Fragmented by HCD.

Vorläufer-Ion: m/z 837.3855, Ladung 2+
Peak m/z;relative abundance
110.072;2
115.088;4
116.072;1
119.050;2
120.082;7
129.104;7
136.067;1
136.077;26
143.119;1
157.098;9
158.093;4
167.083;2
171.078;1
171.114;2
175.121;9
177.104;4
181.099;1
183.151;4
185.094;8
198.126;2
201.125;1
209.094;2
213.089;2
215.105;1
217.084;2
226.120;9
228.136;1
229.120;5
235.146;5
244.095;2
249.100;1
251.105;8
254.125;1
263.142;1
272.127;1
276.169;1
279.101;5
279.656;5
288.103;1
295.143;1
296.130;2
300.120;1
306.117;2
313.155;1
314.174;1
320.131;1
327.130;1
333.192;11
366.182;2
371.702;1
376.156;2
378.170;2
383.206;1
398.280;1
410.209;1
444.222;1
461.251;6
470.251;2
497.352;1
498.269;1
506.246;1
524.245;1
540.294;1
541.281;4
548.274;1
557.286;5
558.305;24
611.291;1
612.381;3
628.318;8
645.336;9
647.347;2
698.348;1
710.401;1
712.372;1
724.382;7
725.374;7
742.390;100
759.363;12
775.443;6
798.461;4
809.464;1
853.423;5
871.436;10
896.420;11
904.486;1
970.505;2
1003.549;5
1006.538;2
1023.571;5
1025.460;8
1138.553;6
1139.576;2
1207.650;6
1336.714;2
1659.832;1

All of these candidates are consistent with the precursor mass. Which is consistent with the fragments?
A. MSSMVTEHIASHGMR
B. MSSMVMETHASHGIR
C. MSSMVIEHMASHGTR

C. A count of matched b and y ions gives 3 for A, 3 for B and 11 for C.

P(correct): 99%
Peaks accounted for: {"175.121": "y1", "276.169": "y2", "333.192": "y3", "470.251": "y4", "557.286": "y5", "628.318": "y6", "759.363": "y7", "896.420": "y8", "1025.460": "y9", "1138.553": "y10", "306.117": "b3", "158.093": "y1-NH3", "611.291": "y6-NH3", "288.103": "b3-H2O", "110.072": "imm. H"}